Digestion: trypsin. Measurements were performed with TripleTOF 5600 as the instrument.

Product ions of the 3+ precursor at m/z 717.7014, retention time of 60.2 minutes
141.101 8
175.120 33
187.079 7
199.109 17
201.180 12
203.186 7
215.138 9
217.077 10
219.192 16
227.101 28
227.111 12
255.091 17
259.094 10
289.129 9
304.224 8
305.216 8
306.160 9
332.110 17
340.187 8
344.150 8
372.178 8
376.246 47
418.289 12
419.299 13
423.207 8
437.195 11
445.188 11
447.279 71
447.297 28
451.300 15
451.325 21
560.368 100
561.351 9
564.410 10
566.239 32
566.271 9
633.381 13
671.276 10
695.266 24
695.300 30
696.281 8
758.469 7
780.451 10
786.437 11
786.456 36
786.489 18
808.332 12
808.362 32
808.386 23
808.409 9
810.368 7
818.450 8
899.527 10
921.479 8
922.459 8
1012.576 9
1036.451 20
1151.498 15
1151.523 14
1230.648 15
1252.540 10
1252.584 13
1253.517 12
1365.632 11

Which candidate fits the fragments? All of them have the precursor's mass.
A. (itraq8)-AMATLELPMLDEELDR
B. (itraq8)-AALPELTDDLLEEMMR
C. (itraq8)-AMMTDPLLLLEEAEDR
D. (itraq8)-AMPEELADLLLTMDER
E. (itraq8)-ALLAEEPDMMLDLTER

(B)
The matched b and y ions number 2 for A, 13 for B, 2 for C, 2 for D and 2 for E.

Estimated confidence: secure, 99%
Ions assigned:
y1: 175.120
int LT: 215.138
int PE: 227.101
y2-17: 289.129
y2: 306.160
b1: 376.246
y3: 437.195
int LTDD: 445.188
b2: 447.279
b3: 560.368
y4: 566.239
y5: 695.266
a5: 758.469
b5: 786.456
y6: 808.362
b6: 899.527
y9: 1151.498
b9: 1230.648
y10: 1252.540
y11: 1365.632